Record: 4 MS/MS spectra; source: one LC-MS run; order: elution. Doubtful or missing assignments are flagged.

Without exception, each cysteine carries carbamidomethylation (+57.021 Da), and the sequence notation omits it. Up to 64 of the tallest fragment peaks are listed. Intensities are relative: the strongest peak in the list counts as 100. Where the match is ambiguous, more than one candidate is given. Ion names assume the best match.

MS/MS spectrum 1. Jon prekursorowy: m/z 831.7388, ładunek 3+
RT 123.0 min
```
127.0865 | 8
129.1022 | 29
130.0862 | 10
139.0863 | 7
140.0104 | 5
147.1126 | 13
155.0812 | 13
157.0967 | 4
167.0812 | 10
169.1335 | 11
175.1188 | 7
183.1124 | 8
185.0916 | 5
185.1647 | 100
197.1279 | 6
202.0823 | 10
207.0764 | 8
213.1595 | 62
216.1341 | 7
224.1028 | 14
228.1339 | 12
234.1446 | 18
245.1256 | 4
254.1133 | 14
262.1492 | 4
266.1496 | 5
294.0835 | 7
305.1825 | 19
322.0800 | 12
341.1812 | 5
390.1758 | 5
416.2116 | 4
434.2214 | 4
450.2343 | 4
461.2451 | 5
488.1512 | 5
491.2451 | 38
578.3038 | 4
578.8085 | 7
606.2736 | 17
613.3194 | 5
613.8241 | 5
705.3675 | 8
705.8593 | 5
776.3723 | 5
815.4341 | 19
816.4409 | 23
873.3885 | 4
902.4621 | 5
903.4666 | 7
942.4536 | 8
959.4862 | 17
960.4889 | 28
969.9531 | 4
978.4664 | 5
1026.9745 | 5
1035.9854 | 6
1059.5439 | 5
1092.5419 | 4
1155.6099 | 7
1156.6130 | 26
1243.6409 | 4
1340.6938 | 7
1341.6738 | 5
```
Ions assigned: {"y1 +K": 147.1126, "y2 +S": 234.1446, "y3 +A": 305.1825, "y4 +E": 434.2214, "y5 +G": 491.2451, "y6 +N[Deamidated]": 606.2736, "y8 +GL": 776.3723, "b2 +LV": 213.1595, "y1-H2O": 129.1022, "y1-NH3": 130.0862, "y2-H2O": 216.1341, "y4-H2O": 416.2116, "y10-H2O": 942.4536, "y12-H2O++": 613.8241, "y13-H2O": 1341.6738, "y20-H3PO4++": 978.4664, "a2": 185.1647, "int(PS-CO)": 157.0967, "int(PS-H2O)": 167.0812, "int(PS)": 185.0916, "int(IN)": 228.1339}
Best hit: LVINS[Phospho]GNGAVEDRKPSGLN[Deamidated]GEASK
ID confidence: 0.90

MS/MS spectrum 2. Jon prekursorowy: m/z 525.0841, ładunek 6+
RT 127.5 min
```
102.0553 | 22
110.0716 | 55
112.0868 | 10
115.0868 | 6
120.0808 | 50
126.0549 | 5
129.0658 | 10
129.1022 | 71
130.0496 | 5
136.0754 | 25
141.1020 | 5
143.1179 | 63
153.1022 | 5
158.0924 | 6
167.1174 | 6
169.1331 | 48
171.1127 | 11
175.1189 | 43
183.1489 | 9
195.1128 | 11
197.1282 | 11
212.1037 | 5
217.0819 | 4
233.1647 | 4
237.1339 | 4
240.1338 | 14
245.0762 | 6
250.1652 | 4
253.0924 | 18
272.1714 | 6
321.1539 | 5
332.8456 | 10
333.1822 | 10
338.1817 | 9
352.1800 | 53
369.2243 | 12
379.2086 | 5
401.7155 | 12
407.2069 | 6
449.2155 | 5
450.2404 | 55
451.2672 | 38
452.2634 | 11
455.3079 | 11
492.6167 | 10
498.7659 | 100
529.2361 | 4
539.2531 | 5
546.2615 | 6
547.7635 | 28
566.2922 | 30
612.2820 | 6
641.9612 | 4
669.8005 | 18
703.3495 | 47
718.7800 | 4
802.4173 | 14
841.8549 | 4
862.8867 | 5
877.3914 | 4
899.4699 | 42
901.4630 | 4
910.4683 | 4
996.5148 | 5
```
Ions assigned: {"y1 +R": 175.1189, "y2 +Y": 338.1817, "y3 +I": 451.2672, "y4 +D": 566.2922, "y5 +H": 703.3495, "y5++": 352.1800, "y6 +V": 802.4173, "y6++": 401.7155, "y7 +P": 899.4699, "y7++": 450.2404, "y8 +P": 996.5148, "y8++": 498.7659, "y8+++": 332.8456, "b2 +AV": 171.1127, "b4 +KR": 455.3079, "b8": 910.4683, "b12++": 718.7800, "y1-NH3": 158.0924, "y2-NH3": 321.1539, "b2-H2O": 153.1022, "b3-H2O++": 141.1020, "b10-H3PO4++": 547.7635, "b11-H3PO4++": 612.2820, "b12-H3PO4++": 669.8005, "b15-H3PO4++": 862.8867, "a2": 143.1179, "int(GA)": 129.0658, "int(PP-CO)": 167.1174, "int(VP-CO)": 169.1331, "int(PP)": 195.1128, "int(VP)": 197.1282, "int(PN)": 212.1037, "int(ED-CO)": 217.0819, "int(VH)": 237.1339, "int(ED)": 245.0762, "int(HD)": 253.0924, "int(PVHD)": 449.2155, "int(HDIY)": 529.2361, "imm(E)": 102.0553, "imm(H)": 110.0716, "imm(R-NH3)": 112.0868, "imm(Y)": 136.0754, "y8+++ isotope": 333.1822}
Best hit: AVKRPNEDS[Phospho]DEDEEKGAVVPPVHDIYR as its M+1 isotope
ID confidence: 0.99

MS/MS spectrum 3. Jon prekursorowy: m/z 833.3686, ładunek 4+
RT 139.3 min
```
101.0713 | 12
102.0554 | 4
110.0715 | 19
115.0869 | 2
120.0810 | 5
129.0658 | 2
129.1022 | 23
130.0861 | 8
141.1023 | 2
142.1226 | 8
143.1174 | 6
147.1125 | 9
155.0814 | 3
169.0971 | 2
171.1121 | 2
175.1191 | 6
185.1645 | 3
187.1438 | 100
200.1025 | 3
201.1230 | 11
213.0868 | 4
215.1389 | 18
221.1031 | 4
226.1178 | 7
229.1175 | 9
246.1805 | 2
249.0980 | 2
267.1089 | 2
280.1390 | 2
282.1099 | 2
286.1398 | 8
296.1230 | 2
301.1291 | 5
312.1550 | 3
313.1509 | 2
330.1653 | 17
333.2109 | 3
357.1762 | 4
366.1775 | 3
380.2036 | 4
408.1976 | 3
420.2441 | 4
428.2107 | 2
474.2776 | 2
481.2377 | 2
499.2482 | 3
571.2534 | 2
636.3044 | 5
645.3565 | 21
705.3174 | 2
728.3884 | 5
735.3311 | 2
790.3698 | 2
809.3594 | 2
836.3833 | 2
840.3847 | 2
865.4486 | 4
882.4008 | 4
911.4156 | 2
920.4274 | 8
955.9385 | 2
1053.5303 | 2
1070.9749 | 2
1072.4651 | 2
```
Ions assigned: {"y1 +K": 147.1125, "y2 +V": 246.1805, "y3 +S": 333.2109, "y4 +S": 420.2441, "y6 +PQ": 645.3565, "b2 +TI": 215.1389, "b3 +D": 330.1653, "y1-H2O": 129.1022, "y1-NH3": 130.0861, "y7-H3PO4": 728.3884, "y8-H3PO4": 865.4486, "y10-H3PO4": 1053.5303, "b3-H2O": 312.1550, "a2": 187.1438, "int(GA)": 129.0658, "int(LG-CO)": 143.1174, "int(LG)": 171.1121, "int(GAA)": 200.1025, "int(ID-CO)": 201.1230, "int(PD)": 213.0868, "int(PQ)": 226.1178, "int(ID)": 229.1175, "int(AAH)": 280.1390, "int(DLG)": 286.1398, "int(HY)": 301.1291, "int(PQS)": 313.1509, "int(DLGA)": 357.1762, "int(PQSSV)": 499.2482, "imm(Q)": 101.0713, "imm(H)": 110.0715}
Best hit: TIDLGAAAHYTGDKAS[Phospho]PDQNASTHT[Phospho]PQSSVK as its M+2 isotope
ID confidence: 0.60
Runners-up: TIDLGAAAHYT[Phospho]GDKASPDQNASTHT[Phospho]PQSSVK as its M+2 isotope (0.10); TIDLGAAAHY[Phospho]TGDKASPDQNASTHT[Phospho]PQSSVK as its M+2 isotope (0.10); anything else (0.20)
These differ only in where the modification sits.

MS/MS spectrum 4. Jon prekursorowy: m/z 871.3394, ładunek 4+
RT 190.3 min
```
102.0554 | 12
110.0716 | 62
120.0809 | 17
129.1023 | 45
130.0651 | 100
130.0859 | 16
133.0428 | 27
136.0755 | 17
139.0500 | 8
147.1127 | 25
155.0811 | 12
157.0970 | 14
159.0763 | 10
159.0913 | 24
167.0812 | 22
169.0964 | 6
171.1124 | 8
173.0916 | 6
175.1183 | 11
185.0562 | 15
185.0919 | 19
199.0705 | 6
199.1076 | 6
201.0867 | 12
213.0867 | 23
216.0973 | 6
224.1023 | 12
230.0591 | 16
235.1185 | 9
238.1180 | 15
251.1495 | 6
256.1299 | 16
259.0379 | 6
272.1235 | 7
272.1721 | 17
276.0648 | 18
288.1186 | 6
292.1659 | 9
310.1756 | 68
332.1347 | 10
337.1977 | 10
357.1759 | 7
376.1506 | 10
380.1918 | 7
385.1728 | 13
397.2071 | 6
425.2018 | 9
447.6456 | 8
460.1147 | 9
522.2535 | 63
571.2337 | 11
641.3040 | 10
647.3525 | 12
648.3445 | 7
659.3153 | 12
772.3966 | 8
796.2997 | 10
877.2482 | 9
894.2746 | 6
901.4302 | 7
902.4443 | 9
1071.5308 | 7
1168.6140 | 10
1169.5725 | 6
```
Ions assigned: {"y1 +K": 147.1127, "y2 +Y": 310.1756, "y3 +D": 425.2018, "y4 +P": 522.2535, "y5 +H": 659.3153, "y6 +L": 772.3966, "y7 +E": 901.4302, "y9 +GL": 1071.5308, "b2 +CD": 276.0648, "y1-H2O": 129.1023, "y1-NH3": 130.0859, "y2-H2O": 292.1659, "y5-H2O": 641.3040, "b4-H3PO4": 460.1147, "b7-H3PO4": 894.2746, "b7-H3PO4++": 447.6456, "a1": 133.0428, "int(PG)": 155.0811, "int(PS-CO)": 157.0970, "int(SA)": 159.0763, "int(PS-H2O)": 167.0812, "int(GL)": 171.1124, "int(AE-CO)": 173.0916, "int(PS)": 185.0919, "int(AE)": 201.0867, "int(PD)": 213.0867, "int(HP)": 235.1185, "int(PSA-H2O)": 238.1180, "int(LH)": 251.1495, "int(PSA)": 256.1299, "int(AEA)": 272.1235, "int(SAE)": 288.1186, "int(PDY)": 376.1506, "int(ELH)": 380.1918, "int(PSAE)": 385.1728, "int(PGLE)": 397.2071, "int(PSAEAD)": 571.2337, "int(PGLELH)": 647.3525, "imm(E)": 102.0554, "imm(H)": 110.0716, "imm(Y)": 136.0755, "imm(W)": 159.0913}
Best hit: CDDS[Phospho]PRT[Phospho]PSNT[Phospho]PSAEADWSPGLELHPDYK
ID confidence: 0.25
Runners-up: CDDS[Phospho]PRT[Phospho]PSNTPSAEADWS[Phospho]PGLELHPDYK (0.25); CDDS[Phospho]PRT[Phospho]PS[Phospho]NTPSAEADWSPGLELHPDYK (0.10); CDDS[Phospho]PRT[Phospho]PSNTPS[Phospho]AEADWSPGLELHPDYK (0.10); anything else (0.30)
These differ only in where the modification sits.

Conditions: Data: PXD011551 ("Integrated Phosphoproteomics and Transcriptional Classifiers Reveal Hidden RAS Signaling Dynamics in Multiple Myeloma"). The material is from Homo sapiens. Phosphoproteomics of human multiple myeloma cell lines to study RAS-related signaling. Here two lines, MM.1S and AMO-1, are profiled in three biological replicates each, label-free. Sample details: health: multiple myeloma; strain: MM.1S; extract: phosphopeptide enrichment (Fe3+-IMAC). Enzyme: trypsin. Data were collected with HCD fragmentation on Q Exactive Plus.